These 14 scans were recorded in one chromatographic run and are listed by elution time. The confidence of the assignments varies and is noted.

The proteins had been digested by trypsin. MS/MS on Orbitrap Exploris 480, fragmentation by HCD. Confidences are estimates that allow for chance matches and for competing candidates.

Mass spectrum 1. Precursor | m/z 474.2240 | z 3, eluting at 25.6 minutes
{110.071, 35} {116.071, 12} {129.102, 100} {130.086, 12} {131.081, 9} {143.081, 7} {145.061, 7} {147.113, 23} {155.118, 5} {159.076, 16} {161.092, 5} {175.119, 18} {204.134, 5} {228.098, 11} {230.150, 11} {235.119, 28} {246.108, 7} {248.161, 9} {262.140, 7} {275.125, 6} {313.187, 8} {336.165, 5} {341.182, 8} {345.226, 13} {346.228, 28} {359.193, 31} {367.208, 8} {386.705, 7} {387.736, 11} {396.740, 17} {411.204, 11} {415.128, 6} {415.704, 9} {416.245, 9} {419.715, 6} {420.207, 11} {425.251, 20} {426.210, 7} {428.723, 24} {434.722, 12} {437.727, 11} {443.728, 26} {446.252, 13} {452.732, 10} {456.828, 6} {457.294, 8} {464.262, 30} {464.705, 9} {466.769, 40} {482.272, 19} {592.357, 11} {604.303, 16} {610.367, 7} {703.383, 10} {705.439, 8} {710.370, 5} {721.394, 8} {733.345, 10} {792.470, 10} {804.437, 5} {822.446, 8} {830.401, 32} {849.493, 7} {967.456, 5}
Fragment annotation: 110.07 is imm H, 161.09 is a2, 175.12 is y1, 415.70 is y7^2, 604.30 is y5, 733.35 is y6, 830.40 is y7, 967.46 is y8
Candidate: STQHHPEATQER
Probability correct: 90%
PTMs: none; Molecular formula: C57H89N21O22; Share of listed intensity explained: 15%; Cleavage: one end was not made by the enzyme

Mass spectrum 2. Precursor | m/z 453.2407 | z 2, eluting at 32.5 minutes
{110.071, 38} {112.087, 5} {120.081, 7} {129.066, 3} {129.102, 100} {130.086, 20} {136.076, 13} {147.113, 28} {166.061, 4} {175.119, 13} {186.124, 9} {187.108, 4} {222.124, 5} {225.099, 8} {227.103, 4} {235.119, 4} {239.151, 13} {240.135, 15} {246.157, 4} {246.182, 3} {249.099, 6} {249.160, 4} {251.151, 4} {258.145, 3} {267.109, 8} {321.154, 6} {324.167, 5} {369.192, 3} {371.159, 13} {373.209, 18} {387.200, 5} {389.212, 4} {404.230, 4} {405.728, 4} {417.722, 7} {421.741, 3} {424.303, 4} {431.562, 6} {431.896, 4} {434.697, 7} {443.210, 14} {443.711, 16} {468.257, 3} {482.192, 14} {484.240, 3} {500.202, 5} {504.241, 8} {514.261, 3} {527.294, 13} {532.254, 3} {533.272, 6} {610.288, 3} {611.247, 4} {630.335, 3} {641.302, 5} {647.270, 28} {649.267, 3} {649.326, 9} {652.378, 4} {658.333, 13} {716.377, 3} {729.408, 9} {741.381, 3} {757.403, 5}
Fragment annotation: 120.08 is imm F, 129.07 is b2, 129.10 is y1-18, 130.09 is y1-17, 147.11 is y1, 239.15 is b3-18, 240.14 is b3-17, 258.15 is y2-18, 373.21 is y3, 387.20 is b4-17, 389.21 is y6^2, 404.23 is b4, 417.72 is y7^2, 484.24 is y4-18, 533.27 is b5, 649.33 is y5
Candidate: AGKFEPEK
Probability correct: 99%
PTMs: none; Molecular formula: C41H64N10O13; Share of listed intensity explained: 41%; Cleavage: one end was not made by the enzyme

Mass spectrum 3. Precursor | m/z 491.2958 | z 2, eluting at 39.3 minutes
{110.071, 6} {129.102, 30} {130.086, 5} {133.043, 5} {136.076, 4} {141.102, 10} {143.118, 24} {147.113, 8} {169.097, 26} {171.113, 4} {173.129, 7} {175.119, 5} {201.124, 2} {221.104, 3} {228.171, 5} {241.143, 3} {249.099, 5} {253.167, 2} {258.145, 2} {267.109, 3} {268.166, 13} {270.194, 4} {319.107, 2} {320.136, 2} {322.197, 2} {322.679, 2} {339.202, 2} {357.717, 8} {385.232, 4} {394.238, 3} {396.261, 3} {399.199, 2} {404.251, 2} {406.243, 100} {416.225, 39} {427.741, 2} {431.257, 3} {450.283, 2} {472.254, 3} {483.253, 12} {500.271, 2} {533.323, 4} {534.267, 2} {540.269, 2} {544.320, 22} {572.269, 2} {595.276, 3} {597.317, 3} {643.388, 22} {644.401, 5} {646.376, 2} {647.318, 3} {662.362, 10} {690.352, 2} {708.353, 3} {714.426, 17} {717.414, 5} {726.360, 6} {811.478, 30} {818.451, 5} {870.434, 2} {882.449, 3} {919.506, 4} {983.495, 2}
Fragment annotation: 141.10 is internal PA-28, 143.12 is a2, 169.10 is internal PA, 171.11 is b2, 175.12 is y1, 228.17 is internal VK, 268.17 is b3, 322.20 is y6^2, 339.20 is b4, 357.72 is y7^2, 396.26 is internal PAVK, 399.20 is y4-17, 406.24 is y8^2, 416.23 is y4, 544.32 is y5, 643.39 is y6, 714.43 is y7, 811.48 is y8
Candidate: GIPAVKPGSR
Probability correct: 99%
PTMs: none; Molecular formula: C43H76N14O12; Share of listed intensity explained: 63%; Cleavage: one end was not made by the enzyme

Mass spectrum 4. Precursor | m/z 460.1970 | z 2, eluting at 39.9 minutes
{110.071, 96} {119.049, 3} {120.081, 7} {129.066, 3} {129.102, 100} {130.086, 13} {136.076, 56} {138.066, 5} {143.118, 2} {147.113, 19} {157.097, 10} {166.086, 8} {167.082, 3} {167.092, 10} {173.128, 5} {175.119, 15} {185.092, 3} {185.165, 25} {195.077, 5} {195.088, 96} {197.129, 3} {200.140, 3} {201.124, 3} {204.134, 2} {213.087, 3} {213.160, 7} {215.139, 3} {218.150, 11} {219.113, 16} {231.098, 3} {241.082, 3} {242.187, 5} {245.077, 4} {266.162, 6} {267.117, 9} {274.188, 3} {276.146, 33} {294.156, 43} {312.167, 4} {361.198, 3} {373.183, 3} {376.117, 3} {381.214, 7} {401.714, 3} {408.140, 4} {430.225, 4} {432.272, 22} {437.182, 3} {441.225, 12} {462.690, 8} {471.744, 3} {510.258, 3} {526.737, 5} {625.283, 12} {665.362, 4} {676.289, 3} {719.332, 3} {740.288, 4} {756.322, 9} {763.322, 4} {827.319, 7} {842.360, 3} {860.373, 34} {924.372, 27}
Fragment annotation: 129.10 is y1-18, 130.09 is y1-17, 136.08 is imm Y, 147.11 is y1, 200.14 is y2-18, 201.12 is y2-17, 218.15 is y2, 267.12 is a2, 381.21 is y3, 510.26 is y4, 625.28 is y5, 756.32 is y6
Candidate: YMDEYAK
Probability correct: 95%
PTMs: none; Molecular formula: C41H58N8O14S; Share of listed intensity explained: 29%; Cleavage: one end was not made by the enzyme

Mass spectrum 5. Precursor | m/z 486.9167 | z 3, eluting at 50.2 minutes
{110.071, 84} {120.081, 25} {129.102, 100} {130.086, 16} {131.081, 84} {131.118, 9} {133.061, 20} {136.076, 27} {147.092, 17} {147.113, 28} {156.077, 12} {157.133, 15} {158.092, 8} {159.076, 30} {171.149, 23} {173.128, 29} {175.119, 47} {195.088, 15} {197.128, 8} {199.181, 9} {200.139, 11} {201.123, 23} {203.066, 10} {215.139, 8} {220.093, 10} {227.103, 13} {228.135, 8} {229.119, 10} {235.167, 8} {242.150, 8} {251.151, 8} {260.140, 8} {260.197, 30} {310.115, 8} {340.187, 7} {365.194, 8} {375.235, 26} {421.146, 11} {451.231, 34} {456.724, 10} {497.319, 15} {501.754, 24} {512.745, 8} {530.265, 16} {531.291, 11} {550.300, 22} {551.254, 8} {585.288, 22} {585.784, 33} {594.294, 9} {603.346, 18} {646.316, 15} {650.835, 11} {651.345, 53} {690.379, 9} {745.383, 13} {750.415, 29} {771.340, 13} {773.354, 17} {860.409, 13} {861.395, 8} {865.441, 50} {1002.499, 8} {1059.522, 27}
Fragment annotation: 110.07 is imm H, 120.08 is imm F, 131.08 is a2, 158.09 is y1-17, 159.08 is b2, 173.13 is internal VT-28, 175.12 is y1, 195.09 is internal GH, 201.12 is internal VT, 242.15 is internal IQ, 310.12 is internal GHD, 451.23 is y3, 501.75 is y8^2, 530.27 is y9^2, 550.30 is y4, 585.29 is y10-18^2, 585.78 is y10-17^2, 594.29 is b6, 650.84 is y11^2, 651.35 is y5, 750.42 is y6, 865.44 is y7, 1002.50 is y8, 1059.52 is y9
Candidate: SAIQGHDVTVFER
Probability correct: 99%
PTMs: none; Molecular formula: C63H99N19O21; Share of listed intensity explained: 53%; Cleavage: one end was not made by the enzyme

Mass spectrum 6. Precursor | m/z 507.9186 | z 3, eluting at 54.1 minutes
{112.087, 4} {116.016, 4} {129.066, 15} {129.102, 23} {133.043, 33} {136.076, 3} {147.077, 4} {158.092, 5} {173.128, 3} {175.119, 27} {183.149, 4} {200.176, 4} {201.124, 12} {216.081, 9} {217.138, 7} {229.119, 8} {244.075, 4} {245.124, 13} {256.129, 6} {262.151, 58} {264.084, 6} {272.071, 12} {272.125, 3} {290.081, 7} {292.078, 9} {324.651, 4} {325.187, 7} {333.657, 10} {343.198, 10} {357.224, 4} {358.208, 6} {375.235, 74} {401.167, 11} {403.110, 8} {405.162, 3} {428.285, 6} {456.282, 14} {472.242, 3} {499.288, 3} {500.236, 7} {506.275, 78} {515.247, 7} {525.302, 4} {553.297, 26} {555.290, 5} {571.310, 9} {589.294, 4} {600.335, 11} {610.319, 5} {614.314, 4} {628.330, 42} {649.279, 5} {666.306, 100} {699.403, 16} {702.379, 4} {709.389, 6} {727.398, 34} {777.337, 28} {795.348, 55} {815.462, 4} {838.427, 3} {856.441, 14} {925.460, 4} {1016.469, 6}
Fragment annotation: 112.09 is imm R-17, 133.04 is imm C(cam), 158.09 is y1-17, 173.13 is internal IS-28, 175.12 is y1, 200.18 is a2, 201.12 is internal IS, 229.12 is internal DI, 245.12 is y2-17, 262.15 is y2, 264.08 is internal C[+57.0215]M-28, 272.07 is internal EC[+57.0215]-18, 272.13 is internal N[+0.9840]GV, 290.08 is internal EC[+57.0215], 292.08 is internal C[+57.0215]M, 324.65 is y5-18^2, 325.19 is b3-18, 333.66 is y5^2, 343.20 is b3, 357.22 is y3-18, 358.21 is y3-17, 375.24 is y3, 401.17 is internal DIN[+0.9840]G, 405.16 is internal C[+57.0215]MI, 428.29 is a4, 456.28 is b4, 506.28 is y4, 553.30 is b5-18, 571.31 is b5, 600.34 is a6, 610.32 is b6-18, 628.33 is b6, 649.28 is y5-17, 666.31 is y5, 699.40 is a7, 709.39 is b7-18, 727.40 is b7, 777.34 is y6-18, 795.35 is y6, 838.43 is b8-18, 856.44 is b8, 1016.47 is b9
Candidate: KVDIN[+0.9840]GVEC[+57.0215]MISR
Probability correct: 99%
PTMs: deamidation on N5 and carbamidomethylation on C9; Molecular formula: C62H108N18O22S2; Share of listed intensity explained: 85%

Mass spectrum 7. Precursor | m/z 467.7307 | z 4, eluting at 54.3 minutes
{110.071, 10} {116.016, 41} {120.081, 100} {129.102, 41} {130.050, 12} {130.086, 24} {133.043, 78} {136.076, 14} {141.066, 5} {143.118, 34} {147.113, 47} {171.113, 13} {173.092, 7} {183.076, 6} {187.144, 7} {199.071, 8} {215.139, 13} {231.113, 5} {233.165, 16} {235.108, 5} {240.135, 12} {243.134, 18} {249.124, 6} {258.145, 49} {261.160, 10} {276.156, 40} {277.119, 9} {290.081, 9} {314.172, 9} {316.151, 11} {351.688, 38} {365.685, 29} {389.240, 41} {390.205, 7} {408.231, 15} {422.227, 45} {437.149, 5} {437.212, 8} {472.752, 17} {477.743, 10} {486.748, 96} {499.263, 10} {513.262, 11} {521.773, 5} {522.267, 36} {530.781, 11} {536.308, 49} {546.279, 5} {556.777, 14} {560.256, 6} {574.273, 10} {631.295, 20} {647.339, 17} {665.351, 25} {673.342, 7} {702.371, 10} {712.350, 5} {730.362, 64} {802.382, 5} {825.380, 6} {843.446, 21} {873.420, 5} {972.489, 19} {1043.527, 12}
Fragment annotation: 110.07 is imm H, 120.08 is imm F, 129.10 is y1-18, 130.09 is y1-17, 133.04 is imm C(cam), 143.12 is a2, 147.11 is y1, 171.11 is b2, 215.14 is internal LE-28, 233.17 is internal FL-28, 243.13 is internal LE, 249.12 is internal EF-28, 258.15 is y2-18, 261.16 is internal FL, 276.16 is y2, 277.12 is internal EF, 290.08 is internal C[+57.0215]E, 314.17 is internal LEA, 316.15 is b6^2, 365.69 is b7^2, 389.24 is y3, 390.21 is internal EFL, 422.23 is b8^2, 437.15 is internal C[+57.0215]EF, 437.21 is b4, 477.74 is b9-18^2, 486.75 is b9^2, 513.26 is b10-18^2, 522.27 is b10^2, 536.31 is y4, 546.28 is a5, 574.27 is b5, 631.30 is b6, 647.34 is y5-18, 665.35 is y5, 702.37 is a7, 712.35 is b7-18, 730.36 is b7, 825.38 is y6, 843.45 is b8, 972.49 is b9, 1043.53 is b10
Candidate: AVEHHGVLEAC[+57.0215]EFLEK
Probability correct: 99%
PTMs: carbamidomethylation on C11; Molecular formula: C82H126N22O26S; Share of listed intensity explained: 81%; Cleavage: one end was not made by the enzyme

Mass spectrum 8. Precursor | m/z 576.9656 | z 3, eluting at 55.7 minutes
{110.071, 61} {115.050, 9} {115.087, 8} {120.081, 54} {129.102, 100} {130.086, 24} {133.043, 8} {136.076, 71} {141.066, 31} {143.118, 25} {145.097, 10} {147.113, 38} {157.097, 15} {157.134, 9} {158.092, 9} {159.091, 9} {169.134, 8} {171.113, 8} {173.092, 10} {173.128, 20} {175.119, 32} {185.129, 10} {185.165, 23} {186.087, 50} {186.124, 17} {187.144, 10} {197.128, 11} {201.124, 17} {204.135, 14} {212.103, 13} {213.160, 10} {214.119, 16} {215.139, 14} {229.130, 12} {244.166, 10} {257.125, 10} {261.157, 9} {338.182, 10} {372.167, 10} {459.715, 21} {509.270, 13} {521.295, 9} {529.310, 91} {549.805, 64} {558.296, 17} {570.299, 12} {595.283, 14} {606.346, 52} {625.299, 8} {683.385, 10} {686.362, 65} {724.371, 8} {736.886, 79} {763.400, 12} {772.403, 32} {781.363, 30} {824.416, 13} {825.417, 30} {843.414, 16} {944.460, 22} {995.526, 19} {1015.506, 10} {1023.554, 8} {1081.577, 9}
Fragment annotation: 115.05 is b2, 133.04 is imm C(cam), 158.09 is a3, 175.12 is y1, 186.09 is b3, 229.13 is a4, 257.13 is b4, 521.30 is y10^2, 529.31 is y5, 549.81 is y11^2, 606.35 is y12^2, 686.36 is y13^2, 736.89 is y14^2, 763.40 is y15-18^2, 772.40 is y15^2, 1081.58 is y11-17
Candidate: GGAATC[+57.0215]LGGAIRDPLSGR
Probability correct: 99%
PTMs: carbamidomethylation on C6; Molecular formula: C70H121N25O24S; Share of listed intensity explained: 37%; Cleavage: one end was not made by the enzyme

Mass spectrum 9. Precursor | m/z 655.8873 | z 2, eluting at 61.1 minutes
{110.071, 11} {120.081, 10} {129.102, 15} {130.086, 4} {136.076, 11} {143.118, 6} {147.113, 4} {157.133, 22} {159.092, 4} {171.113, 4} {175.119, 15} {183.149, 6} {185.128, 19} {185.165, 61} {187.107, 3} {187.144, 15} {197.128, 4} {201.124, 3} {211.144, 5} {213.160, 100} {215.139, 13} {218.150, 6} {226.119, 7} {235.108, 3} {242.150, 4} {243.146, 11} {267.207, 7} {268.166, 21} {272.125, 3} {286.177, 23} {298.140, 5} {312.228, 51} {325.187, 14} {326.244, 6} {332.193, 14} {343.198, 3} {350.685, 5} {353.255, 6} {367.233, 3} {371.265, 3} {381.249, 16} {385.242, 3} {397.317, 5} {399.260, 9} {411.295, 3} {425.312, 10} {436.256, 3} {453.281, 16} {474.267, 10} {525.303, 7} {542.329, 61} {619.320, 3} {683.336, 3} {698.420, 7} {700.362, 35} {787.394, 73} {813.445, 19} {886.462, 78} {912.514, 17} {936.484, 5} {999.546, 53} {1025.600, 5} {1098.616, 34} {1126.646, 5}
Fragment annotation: 143.12 is internal AV-28, 171.11 is internal AV, 175.12 is y1, 185.17 is a2, 187.11 is internal VS, 213.16 is b2, 298.14 is internal PEA, 312.23 is b3, 326.24 is internal LVI, 350.69 is y6^2, 397.32 is a4, 425.31 is b4, 474.27 is y4, 683.34 is y6-17, 700.36 is y6, 787.39 is y7, 886.46 is y8, 999.55 is y9, 1098.62 is y10
Candidate: VLVIVSPEAVER
Probability correct: 98%
PTMs: none; Molecular formula: C59H103N15O18; Share of listed intensity explained: 55%
Probable second peptide in the scan: ALTLVDGVPINKA (2+, m/z 655.89): 185.13 is b2, 218.15 is y2, 286.18 is b3, 332.19 is y3, 399.26 is b4, 542.33 is y5, 698.42 is y7, 813.45 is y8, 912.51 is y9, 1025.60 is y10, 1126.65 is y11

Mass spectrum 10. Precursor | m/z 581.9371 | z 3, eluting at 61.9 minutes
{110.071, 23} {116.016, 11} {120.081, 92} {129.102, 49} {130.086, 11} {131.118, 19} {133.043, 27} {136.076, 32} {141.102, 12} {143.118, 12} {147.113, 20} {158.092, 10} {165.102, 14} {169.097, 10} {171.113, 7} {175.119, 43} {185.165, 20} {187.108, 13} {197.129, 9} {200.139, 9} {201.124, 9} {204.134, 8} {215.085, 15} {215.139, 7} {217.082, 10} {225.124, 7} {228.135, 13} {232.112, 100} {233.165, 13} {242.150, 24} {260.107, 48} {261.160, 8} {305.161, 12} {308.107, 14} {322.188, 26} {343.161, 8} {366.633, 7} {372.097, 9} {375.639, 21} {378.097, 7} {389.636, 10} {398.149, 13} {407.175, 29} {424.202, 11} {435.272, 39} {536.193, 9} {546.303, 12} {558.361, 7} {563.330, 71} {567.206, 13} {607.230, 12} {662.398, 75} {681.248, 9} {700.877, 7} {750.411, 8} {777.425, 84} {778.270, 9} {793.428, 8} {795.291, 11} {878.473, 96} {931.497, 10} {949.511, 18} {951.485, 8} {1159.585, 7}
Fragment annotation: 120.08 is imm F, 133.04 is a1, 158.09 is y1-17, 175.12 is y1, 200.14 is internal VQ-28, 217.08 is internal TD, 228.14 is internal VQ, 232.11 is a2, 233.17 is internal IF-28, 242.15 is internal QI, 260.11 is b2, 261.16 is internal IF, 305.16 is y2-17, 308.11 is internal FC[+57.0215], 322.19 is y2, 343.16 is internal DVQ, 407.18 is b3, 435.27 is y3, 536.19 is internal FC[+57.0215]NN, 546.30 is y4-17, 563.33 is y4, 567.21 is b4, 662.40 is y5, 681.25 is b5, 777.43 is y6, 778.27 is b6-17, 795.29 is b6, 878.47 is y7, 931.50 is y8-18, 949.51 is y8, 1159.59 is y10-18
Candidate: C[+57.0215]VFC[+57.0215]NNATDVQIFR
Probability correct: 99%
PTMs: carbamidomethylation on C1 and carbamidomethylation on C4; Molecular formula: C74H114N22O23S2; Share of listed intensity explained: 68%; Cleavage: one end was not made by the enzyme

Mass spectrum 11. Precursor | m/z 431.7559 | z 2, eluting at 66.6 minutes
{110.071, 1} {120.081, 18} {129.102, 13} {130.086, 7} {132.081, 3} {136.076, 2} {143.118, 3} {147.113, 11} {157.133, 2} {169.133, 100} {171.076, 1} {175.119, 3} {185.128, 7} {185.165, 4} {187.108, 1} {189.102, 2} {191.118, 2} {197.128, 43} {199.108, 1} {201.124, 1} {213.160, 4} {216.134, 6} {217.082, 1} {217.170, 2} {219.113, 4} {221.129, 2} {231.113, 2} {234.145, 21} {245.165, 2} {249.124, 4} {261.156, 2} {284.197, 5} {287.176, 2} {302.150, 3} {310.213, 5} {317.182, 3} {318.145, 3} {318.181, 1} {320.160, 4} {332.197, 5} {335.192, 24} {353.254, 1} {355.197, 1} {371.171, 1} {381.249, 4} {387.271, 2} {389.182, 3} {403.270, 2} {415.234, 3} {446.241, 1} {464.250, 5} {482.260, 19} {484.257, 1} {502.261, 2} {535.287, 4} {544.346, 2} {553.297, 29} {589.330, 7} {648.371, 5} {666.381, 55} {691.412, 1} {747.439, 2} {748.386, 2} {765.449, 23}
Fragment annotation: 120.08 is imm F, 129.10 is y1-18, 130.09 is y1-17, 147.11 is y1, 157.13 is internal IA-28, 169.13 is a2, 185.13 is internal IA, 185.17 is internal VI-28, 191.12 is internal AF-28, 197.13 is b2, 213.16 is internal VI, 216.13 is y2-18, 219.11 is internal AF, 221.13 is internal FT-28, 231.11 is internal FT-18, 234.15 is y2, 249.12 is internal FT, 284.20 is internal VIA, 302.15 is internal AFT-18, 310.21 is b3, 317.18 is y3-18, 320.16 is internal AFT, 332.20 is internal IAF, 335.19 is y3, 353.25 is a4, 381.25 is b4, 464.25 is y4-18, 482.26 is y4, 535.29 is y5-18, 553.30 is y5, 648.37 is y6-18, 666.38 is y6, 747.44 is y7-18, 765.45 is y7
Candidate: PVIAFTSK
Probability correct: 99%
PTMs: none; Molecular formula: C41H67N9O11; Share of listed intensity explained: 88%; Cleavage: one end was not made by the enzyme

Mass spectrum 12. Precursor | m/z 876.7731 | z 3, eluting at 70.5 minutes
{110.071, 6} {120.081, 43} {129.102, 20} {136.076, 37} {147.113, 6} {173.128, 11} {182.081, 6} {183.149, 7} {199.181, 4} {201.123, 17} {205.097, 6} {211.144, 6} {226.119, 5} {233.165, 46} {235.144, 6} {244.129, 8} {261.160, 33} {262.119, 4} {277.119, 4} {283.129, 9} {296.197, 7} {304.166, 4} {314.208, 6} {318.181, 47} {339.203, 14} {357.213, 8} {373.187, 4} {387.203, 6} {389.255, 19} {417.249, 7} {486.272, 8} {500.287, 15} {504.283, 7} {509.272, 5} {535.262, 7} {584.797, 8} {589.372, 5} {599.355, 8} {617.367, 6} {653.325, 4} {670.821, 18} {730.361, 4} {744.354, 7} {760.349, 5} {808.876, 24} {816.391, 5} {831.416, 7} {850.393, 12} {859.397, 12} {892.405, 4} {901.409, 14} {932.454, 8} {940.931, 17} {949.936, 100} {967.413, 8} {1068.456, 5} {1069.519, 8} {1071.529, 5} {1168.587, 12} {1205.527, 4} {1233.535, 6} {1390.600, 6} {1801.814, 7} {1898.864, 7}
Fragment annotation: 110.07 is imm H, 120.08 is imm F, 136.08 is imm Y, 173.13 is internal SI-28, 182.08 is y1, 183.15 is internal IP-28, 201.12 is internal SI, 205.10 is internal FG, 211.14 is internal IP, 226.12 is internal GVS-18, 233.17 is a2, 244.13 is internal GVS, 261.16 is b2, 277.12 is internal FE, 283.13 is y2, 296.20 is internal SII-18, 304.17 is internal FGV, 314.21 is internal SII, 318.18 is b3, 357.21 is internal GVSI, 389.26 is a4, 417.25 is b4, 486.27 is b5-18, 504.28 is b5, 509.27 is internal PPGGSI, 589.37 is a6, 599.36 is b6-18, 617.37 is b6, 892.41 is y17-18^2, 901.41 is y17^2, 940.93 is y18-18^2, 949.94 is y18^2, 967.41 is y8, 1068.46 is y9, 1205.53 is y10, 1390.60 is y12, 1801.81 is y17, 1898.86 is y18
Candidate: LFGVSIIPPGGSIGQHTHVGDFETY
Probability correct: 99%
PTMs: none; Molecular formula: C121H178N30O36; Share of listed intensity explained: 70%; Cleavage: one end was not made by the enzyme

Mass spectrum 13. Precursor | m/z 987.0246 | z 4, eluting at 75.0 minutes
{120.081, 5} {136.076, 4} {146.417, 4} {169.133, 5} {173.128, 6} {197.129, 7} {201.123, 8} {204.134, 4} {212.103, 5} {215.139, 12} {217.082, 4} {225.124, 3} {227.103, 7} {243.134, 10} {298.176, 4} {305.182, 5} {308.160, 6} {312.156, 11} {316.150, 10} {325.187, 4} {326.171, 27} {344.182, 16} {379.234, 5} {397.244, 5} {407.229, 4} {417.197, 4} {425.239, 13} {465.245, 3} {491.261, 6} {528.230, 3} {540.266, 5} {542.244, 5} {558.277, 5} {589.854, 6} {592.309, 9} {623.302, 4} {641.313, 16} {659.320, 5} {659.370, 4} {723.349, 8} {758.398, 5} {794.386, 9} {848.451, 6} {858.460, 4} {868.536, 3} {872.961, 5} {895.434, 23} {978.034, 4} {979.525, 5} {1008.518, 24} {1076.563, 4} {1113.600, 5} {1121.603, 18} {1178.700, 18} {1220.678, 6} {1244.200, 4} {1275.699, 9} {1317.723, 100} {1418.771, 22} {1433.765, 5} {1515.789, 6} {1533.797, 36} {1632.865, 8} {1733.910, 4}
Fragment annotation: 397.24 is y4-17, 589.85 is y11^2, 868.54 is y8, 978.03 is y18^2, 1113.60 is y21^2, 1121.60 is y32^3, 1178.70 is y11, 1275.70 is y25^2
Candidate: GTPNVNMQITPE[+14.0157]VPGGIGTIAMTVNM[+15.9949]IPNVINARPGLK
Probability correct: 15%
Lower-ranked matches: GTPNVNMQITPE[+14.0157]VPGGIGTIAM[+15.9949]TVNMIPNVINARPGLK (prob. 10%); other (prob. 75%)
Too few site-determining ions to place the modification firmly.

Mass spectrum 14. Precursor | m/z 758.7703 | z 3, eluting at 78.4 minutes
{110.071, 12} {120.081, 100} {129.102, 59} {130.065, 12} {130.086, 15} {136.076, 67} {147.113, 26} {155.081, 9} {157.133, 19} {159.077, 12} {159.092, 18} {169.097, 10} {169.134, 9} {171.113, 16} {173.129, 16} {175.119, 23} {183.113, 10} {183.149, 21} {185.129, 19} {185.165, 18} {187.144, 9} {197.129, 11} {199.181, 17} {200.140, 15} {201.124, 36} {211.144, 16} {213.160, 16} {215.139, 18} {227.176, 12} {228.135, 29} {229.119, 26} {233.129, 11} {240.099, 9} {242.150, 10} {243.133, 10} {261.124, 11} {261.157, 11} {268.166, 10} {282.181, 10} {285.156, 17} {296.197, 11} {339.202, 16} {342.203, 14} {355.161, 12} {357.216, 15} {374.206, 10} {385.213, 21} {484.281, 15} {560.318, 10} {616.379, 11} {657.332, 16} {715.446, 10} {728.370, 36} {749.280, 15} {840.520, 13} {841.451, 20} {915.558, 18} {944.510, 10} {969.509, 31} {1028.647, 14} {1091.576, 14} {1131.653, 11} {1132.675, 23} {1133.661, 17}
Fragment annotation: 129.10 is y1-18, 130.09 is y1-17, 136.08 is imm Y, 147.11 is y1, 261.16 is y2, 616.38 is y5, 657.33 is b6, 715.45 is y6, 728.37 is b7, 841.45 is b8, 915.56 is y8, 969.51 is b9, 1028.65 is y9
Candidate: RGNTLDAIQYLLSLVINKNK selected as M+1
Probability correct: 99%
PTMs: none; Molecular formula: C101H173N29O30; Share of listed intensity explained: 28%